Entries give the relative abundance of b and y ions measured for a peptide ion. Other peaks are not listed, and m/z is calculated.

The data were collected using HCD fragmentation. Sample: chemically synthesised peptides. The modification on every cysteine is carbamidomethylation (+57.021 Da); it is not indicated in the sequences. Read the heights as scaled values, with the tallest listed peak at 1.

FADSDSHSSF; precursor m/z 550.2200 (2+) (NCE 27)
881.3271 1.000 [y8]
219.1128 0.490 [b2]
952.3643 0.420 [y9]
766.3002 0.240 [y7]
334.1397 0.140 [b3]
166.0863 0.110 [y1]
564.2413 0.090 [y5]
679.2682 0.080 [y6]
934.3537 0.080 [b9]
253.1183 0.060 [y2]
477.2092 0.060 [y4]
467.6805 0.040 [b9++]
421.1718 0.020 [b4]
424.1645 0.020 [b8++]
476.6858 0.020 [y9++]
340.1503 0.010 [y3]
380.6485 0.010 [b7++]
536.1987 0.010 [b5]

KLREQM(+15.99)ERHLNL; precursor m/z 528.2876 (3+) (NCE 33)
612.8170 1.000 [b9++]
669.3589 0.880 [b10++]
246.1448 0.680 [y2]
726.3804 0.640 [b11++]
132.1019 0.440 [y1]
544.2875 0.400 [b8++]
727.8802 0.400 [y11++]
671.3383 0.160 [y10++]
359.2289 0.080 [y3]
496.2878 0.080 [y4]
527.3300 0.080 [b4]
326.6981 0.040 [y5++]
466.2369 0.040 [b7++]

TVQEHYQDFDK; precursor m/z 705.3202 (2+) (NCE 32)
815.3570 1.000 [y6]
147.1128 0.962 [y1]
952.4159 0.962 [y7]
409.2082 0.862 [y3]
262.1397 0.850 [y2]
201.1234 0.725 [b2]
1081.4585 0.688 [y8]
652.2937 0.550 [y5]
1001.4323 0.513 [b8]
1209.5171 0.500 [y9]
524.2351 0.450 [y4]
329.1819 0.375 [b3]
595.2834 0.375 [b5]
605.2622 0.337 [y9++]
758.3468 0.337 [b6]
476.7116 0.312 [y7++]
654.7964 0.238 [y10++]
1263.5277 0.225 [b10]
458.2245 0.213 [b4]
886.4053 0.137 [b7]
1148.5007 0.112 [b9]

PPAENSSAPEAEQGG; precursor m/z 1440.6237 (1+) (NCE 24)
754.3366 1.000 [b8]
1180.5117 0.560 [b12]
687.2944 0.400 [y7]
1308.5702 0.390 [b13]
980.4319 0.320 [b10]
596.2675 0.190 [b6]
1051.4691 0.190 [b11]
683.2995 0.160 [b7]
1046.4385 0.140 [y11]
1246.5182 0.140 [y13]
1343.5709 0.130 [y14]
509.2354 0.120 [b5]
1365.5917 0.110 [b14]

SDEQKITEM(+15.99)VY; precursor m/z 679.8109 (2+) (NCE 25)
539.7397 1.000 [b9++]
1078.4722 0.647 [b9]
182.0812 0.412 [y1]
281.1496 0.353 [y2]
701.3464 0.294 [b6]
931.4367 0.294 [b8]
1177.5405 0.235 [b10]
203.0663 0.177 [b2]
589.2739 0.177 [b10++]
802.3941 0.177 [b7]
332.1089 0.118 [b3]
428.1850 0.118 [y3]
460.1674 0.118 [b4]
466.2220 0.118 [b8++]
588.2624 0.059 [b5]
658.2753 0.059 [y5]

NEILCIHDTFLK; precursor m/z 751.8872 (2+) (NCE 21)
743.3756 1.000 [b6]
630.3445 0.780 [y10++]
1146.5975 0.700 [y9]
357.1768 0.690 [b3]
1033.5135 0.580 [y8]
244.0928 0.510 [b2]
760.3988 0.420 [y6]
873.4828 0.230 [y7]
1259.6816 0.210 [y10]
470.2609 0.200 [b4]
508.3130 0.190 [y4]
573.8024 0.190 [y9++]
1356.6616 0.180 [b11]
623.3399 0.160 [y5]
147.1128 0.140 [y1]
995.4615 0.120 [b8]
694.8658 0.110 [y11++]
880.4346 0.110 [b7]
260.1969 0.080 [y2]
1243.5776 0.080 [b10]
1096.5092 0.050 [b9]
407.2653 0.040 [y3]
622.2924 0.030 [b10++]
678.8345 0.020 [b11++]

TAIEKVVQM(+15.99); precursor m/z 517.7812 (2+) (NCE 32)
166.0532 1.000 [y1]
862.4703 0.630 [y7]
173.0921 0.620 [b2]
749.3862 0.590 [y6]
620.3436 0.250 [y5]
294.1118 0.200 [y2]
642.3821 0.200 [b6]
741.4505 0.160 [b7]
869.5091 0.140 [b8]
286.1761 0.120 [b3]
431.7388 0.120 [y7++]
393.1802 0.100 [y3]
415.2187 0.080 [b4]
933.5074 0.080 [y8]
492.2487 0.070 [y4]
371.2289 0.060 [b7++]
543.3137 0.040 [b5]